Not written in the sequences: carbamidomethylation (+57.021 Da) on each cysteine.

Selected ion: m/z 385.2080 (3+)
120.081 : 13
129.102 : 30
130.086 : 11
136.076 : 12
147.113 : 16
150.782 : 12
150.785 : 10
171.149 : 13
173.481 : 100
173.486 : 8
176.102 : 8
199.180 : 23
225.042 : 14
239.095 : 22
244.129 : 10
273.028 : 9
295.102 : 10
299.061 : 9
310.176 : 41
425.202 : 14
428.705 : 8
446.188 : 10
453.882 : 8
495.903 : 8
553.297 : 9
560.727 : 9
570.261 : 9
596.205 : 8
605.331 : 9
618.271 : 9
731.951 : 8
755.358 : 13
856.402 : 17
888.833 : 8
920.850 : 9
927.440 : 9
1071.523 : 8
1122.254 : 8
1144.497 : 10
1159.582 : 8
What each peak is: {"y1 +K": 147.113, "y2 +Y": 310.176, "y3 +D": 425.202, "y4 +K": 553.297, "y6 +SD": 755.358, "y7 +T": 856.402, "y7^2+": 428.705, "y8 +A": 927.440, "y1-18": 129.102, "y1-17": 130.086, "a2": 199.180, "internal SDKD": 446.188, "Y immonium": 136.076}
Candidates, best first:
#1 LLATSDKDYK (almost certain)
Theoretical neutral mass: 1152.6027 Da
Precursor error: -0.4 ppm
Share of listed intensity explained: 37%
Backbone bonds with an ion: 7 of 9
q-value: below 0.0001
From protein: tRNA (guanine-N(7)-)-methyltransferase non-catalytic subunit (CHLRE_08g374800v5, A0A2K3DHL4)
Location: 284-293
Measured neutral mass: 1152.602 Da
Stretches of unproven order: S5-D6

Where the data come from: The analysed material came from Chlamydomonas reinhardtii. Recorded for this sample: material: soluble secretome of mating gametes; extract: SDS-PAGE gel slice, tryptic digest. Protein cleavage by trypsin. Fragmentation by HCD; spectra measured on Orbitrap Fusion.